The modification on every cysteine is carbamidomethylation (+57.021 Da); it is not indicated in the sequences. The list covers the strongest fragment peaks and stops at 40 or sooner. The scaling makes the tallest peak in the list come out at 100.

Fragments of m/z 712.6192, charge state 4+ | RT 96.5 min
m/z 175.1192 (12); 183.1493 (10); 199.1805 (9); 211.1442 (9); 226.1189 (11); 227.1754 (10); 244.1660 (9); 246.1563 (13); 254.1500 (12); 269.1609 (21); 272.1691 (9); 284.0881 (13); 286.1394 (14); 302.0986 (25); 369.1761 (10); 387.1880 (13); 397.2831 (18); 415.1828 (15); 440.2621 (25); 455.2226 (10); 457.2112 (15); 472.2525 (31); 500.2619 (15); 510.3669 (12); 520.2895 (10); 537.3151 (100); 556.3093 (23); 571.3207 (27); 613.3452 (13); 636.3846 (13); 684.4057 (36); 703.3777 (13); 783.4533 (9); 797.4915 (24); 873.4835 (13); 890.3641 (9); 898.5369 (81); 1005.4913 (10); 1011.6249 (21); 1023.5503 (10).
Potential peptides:
- LSAAPVPTAPAAGAPLMDFGNDFVPPAPR (prob. 0.60)
Peaks accounted for:
175.1192  y1
226.1189  int(GAP)
244.1660  a3
254.1500  b3-H2O
269.1609  y5^2+
272.1691  y2
440.2621  y4
457.2112  int(PLMD)
520.2895  y5-NH3
537.3151  y5
636.3846  y6
783.4533  y7

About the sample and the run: Species of origin: Homo sapiens. Pilot test of a modified Multiplexed Inhibitor Bead (MIB) assay, where kinases captured on beads carrying covalently bound inhibitors are released by on-bead trypsin digestion. This dataset holds triplicate runs acquired on three different days to assess the assay's reproducibility. The wider study uses three human cancer cell lines treated with cisplatin and docetaxel. The sample: extract: multiplexed inhibitor bead enrichment, on-bead trypsin digestion; method: Q Exactive LC-MS/MS. The technique used to fragment the peptides was HCD.